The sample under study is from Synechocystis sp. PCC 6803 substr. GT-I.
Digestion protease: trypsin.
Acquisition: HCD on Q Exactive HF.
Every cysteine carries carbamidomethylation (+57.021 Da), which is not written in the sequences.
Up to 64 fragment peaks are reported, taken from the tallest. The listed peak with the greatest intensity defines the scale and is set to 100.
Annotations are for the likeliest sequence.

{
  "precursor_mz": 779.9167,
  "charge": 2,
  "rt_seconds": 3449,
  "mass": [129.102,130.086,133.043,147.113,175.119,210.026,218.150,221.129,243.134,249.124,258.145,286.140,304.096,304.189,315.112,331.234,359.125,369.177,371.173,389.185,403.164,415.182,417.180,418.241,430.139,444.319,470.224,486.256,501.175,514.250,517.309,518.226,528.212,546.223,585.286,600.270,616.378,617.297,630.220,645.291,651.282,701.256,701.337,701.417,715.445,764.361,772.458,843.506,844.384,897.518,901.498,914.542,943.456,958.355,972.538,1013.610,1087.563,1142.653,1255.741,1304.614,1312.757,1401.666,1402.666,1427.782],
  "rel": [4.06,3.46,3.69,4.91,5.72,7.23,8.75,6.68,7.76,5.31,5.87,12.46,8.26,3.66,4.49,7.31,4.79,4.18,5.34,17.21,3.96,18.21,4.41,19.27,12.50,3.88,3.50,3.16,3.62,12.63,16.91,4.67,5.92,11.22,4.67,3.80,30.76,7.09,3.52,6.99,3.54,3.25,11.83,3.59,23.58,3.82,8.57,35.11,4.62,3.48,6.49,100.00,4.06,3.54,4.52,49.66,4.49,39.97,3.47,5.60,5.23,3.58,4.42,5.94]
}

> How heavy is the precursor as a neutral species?
The calculation (m/z − 1.00728) × 2 returns 1557.819 Da.

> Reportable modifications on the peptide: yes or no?
Yes. Modification entry: deamidation on N2.

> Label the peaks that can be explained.
175.119 (y1 +R), 418.241 (y4 +GSV), 517.309 (y5 +V), 616.378 (y6 +V), 715.445 (y7 +V), 843.506 (y8 +Q), 914.542 (y9 +A), 1013.610 (y10 +V), 1142.653 (y11 +E), 1255.741 (y12 +L), 1312.757 (y13 +G), 1427.782 (y14 +N(deam)), 304.096 (b3 +MN(deam)G), 417.180 (b4 +L), 546.223 (b5 +E), 645.291 (b6 +V), 844.384 (b8 +AQ), 943.456 (b9 +V), 897.518 (y9-17), 528.212 (b5-18), 389.185 (a4), 518.226 (a5), 617.297 (a6), 243.134 (internal-LE), 286.140 (internal-N(deam)GL), 415.182 (internal-N(deam)GLE)

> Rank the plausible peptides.
MN(deam)GLEVAQVVVGSVR
Chance of being right: 0.99

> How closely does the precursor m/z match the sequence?
Error +0.2 ppm vs. calculated m/z 779.9165.